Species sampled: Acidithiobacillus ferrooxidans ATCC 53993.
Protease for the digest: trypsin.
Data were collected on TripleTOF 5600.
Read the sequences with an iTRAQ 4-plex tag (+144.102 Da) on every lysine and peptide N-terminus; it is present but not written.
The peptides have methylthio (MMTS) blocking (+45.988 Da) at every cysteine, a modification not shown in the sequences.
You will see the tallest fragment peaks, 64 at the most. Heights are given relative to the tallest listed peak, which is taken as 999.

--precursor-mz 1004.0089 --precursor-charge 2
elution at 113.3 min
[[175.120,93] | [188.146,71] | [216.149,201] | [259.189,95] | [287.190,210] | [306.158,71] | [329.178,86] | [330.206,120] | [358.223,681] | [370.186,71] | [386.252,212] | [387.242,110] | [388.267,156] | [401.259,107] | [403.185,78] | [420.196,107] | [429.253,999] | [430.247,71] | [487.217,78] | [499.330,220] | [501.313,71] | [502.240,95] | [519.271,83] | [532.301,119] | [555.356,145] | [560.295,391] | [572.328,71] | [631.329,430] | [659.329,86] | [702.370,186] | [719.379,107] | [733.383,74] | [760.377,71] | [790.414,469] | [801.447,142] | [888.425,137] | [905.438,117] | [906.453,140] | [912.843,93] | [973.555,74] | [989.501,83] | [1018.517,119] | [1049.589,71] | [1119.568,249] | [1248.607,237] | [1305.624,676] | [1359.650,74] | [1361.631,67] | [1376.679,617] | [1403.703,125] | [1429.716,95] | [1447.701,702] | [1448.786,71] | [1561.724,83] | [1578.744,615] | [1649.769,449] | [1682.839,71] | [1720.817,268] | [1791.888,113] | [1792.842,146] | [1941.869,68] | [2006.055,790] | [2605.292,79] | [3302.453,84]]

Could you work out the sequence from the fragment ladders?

Precursor m/z 1004.0089 at 2+ works out to 2006.003 Da neutral mass.

Stepping through the y ions from the C-terminus, beginning from water plus a proton (19.018):
y1 175.120: +156.102 = R
y2 306.158: +131.038 = M
y3 420.196: +114.038 = N
y4 519.271: +99.075 = V
y6 719.379: +200.108 = tentatively L/I + S, or T + V, order unknown
y7 790.414: +71.035 = A
y8 905.438: +115.024 = D
y9 1018.517: +113.079 = L/I
y10 1119.568: +101.051 = T
y11 1248.607: +129.039 = E
y12 1305.624: +57.017 = G
y13 1376.679: +71.055 = A
y14 1447.701: +71.022 = A
y15 1578.744: +131.043 = M
y16 1649.769: +71.025 = A
y17 1720.817: +71.048 = A
From the last y ion to the intact peptide (MH+): 286.19 = tentatively A + A, after taking off the terminal +144.10

Reading from the N-terminal end, the b series starts at a proton (1.007):
b1 216.149: +215.142 = A with the terminal +144.10
b3 358.223: +142.074 = tentatively A + A
b4 429.253: +71.030 = A
b5 560.295: +131.042 = M
b6 631.329: +71.034 = A
b7 702.370: +71.041 = A
b9 888.425: +186.055 = tentatively A + D, or E + G, order unknown

b 216.149 plus y 1720.817 differs from the neutral mass plus two protons by 71.05 = A

Putting the steps together: AAAAMAAGETLDA[200.108]VNMR. This is not a full sequence. L = Leu or Ile.

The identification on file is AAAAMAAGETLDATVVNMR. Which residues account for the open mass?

- TV: calculated 200.116, observed 200.108
Whole peptide: calculated 2006.005 Da, measured 2006.003.

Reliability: firm
Fragment ions: 175.120 is y(1); 188.146 is a(1); 216.149 is b(1); 259.189 is a(2); 306.158 is y(2); 358.223 is b(3); 401.259 is a(4); 420.196 is y(3); 429.253 is b(4); 502.240 is y(4)-NH3; 519.271 is y(4); 532.301 is a(5); 560.295 is b(5); 631.329 is b(6); 702.370 is b(7); 719.379 is y(6); 790.414 is y(7); 888.425 is b(9); 905.438 is y(8); 989.501 is b(10); 1018.517 is y(9); 1119.568 is y(10); 1248.607 is y(11); 1305.624 is y(12); 1359.650 is y(13)-NH3; 1376.679 is y(13); 1429.716 is y(14)-H2O; 1447.701 is y(14); 1561.724 is y(15)-NH3; 1578.744 is y(15); 1649.769 is y(16); 1720.817 is y(17); 1791.888 is y(18)